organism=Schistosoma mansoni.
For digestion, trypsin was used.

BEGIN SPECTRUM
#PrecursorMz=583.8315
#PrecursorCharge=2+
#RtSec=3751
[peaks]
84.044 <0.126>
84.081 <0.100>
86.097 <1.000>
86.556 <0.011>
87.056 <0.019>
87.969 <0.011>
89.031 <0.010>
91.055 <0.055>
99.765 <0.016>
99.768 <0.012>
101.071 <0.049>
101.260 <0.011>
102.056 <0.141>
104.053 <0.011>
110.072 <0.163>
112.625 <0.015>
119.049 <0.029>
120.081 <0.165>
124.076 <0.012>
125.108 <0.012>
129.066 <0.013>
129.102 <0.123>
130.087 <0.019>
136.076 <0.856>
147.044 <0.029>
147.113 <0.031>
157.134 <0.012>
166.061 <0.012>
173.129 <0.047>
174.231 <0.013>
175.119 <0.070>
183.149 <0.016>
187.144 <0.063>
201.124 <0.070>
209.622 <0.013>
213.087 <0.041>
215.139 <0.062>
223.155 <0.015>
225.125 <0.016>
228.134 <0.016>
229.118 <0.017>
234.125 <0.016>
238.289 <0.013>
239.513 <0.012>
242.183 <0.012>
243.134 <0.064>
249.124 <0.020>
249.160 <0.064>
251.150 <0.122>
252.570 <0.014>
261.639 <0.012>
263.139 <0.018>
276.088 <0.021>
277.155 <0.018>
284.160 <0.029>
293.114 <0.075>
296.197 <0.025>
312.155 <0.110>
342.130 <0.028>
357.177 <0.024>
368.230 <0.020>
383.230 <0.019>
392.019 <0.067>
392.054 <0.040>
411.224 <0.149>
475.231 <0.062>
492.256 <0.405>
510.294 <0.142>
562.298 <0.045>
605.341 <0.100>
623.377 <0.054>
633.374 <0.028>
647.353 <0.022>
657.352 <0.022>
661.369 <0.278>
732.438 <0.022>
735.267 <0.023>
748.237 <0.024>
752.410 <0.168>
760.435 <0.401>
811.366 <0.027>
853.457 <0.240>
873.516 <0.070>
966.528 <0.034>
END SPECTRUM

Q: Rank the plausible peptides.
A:
  LSLTFIPYGR | 0.99

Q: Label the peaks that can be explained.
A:
86.097 → L/I immonium
120.081 → F immonium
136.076 → Y immonium
173.129 → a2
175.119 → y1
187.144 → internal LT-28
201.124 → b2
215.139 → internal LT
249.124 → internal TF
296.197 → b3-18
475.231 → y4-17
492.256 → y4
605.341 → y5
752.410 → y6
853.457 → y7